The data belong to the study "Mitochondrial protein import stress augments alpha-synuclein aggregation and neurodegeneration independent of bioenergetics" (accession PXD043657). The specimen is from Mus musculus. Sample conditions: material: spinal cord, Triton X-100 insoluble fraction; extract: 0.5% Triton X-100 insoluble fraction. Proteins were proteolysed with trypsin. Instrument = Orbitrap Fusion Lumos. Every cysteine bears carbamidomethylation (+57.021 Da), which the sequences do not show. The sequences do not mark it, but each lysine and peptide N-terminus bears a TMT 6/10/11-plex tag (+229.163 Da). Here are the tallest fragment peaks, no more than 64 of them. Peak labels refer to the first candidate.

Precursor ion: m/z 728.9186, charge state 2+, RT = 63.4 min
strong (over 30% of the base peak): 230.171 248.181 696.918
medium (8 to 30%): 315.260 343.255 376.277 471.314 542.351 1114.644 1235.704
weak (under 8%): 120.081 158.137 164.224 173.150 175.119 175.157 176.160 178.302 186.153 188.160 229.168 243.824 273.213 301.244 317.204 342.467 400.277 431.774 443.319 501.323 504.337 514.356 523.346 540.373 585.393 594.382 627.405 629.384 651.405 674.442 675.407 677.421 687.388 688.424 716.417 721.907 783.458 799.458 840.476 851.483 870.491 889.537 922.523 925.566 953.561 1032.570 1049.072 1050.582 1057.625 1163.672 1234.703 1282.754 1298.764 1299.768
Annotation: 376.277 is y1 +K, 523.346 is y2 +F, 594.382 is y3 +A, 343.255 is b1 +I, 471.314 is b2 +Q, 542.351 is b3 +A, 629.384 is b4 +S, 716.417 is b5 +S, 677.421 is y4-CH4SO, 851.483 is y6-CH4SO, 922.523 is y7-CH4SO, 1050.582 is y8-CH4SO, 799.458 is b6-CH4SO, 870.491 is b7-CH4SO, 315.260 is a1, 443.319 is a2, 514.356 is a3, 688.424 is a5, 696.918 is p-CH4SO²⁺, 120.081 is imm F, 230.171 is tag ion
Potential peptides:
  IQASSM(+15.99)AFK: 0.99
Modified residues: oxidation on M6; Chemical formula: C59[13C]8H111N13[15N]2O18S; Precursor mass error: +4.5 ppm; Bonds covered: 8 of 8; From protein: Transgelin-2 (Tagln2, Q9WVA4); Species: Mus musculus; Residues whose order the peaks leave open: none
Likely also present: IGPASQGLQK, charge 2, m/z 728.95; its peaks: 400.277 is b2, 504.337 is y2, 674.442 is y4, 783.458 is b6, 840.476 is b7, 889.537 is y6, 953.561 is b8, 1057.625 is y8, 1114.644 is y9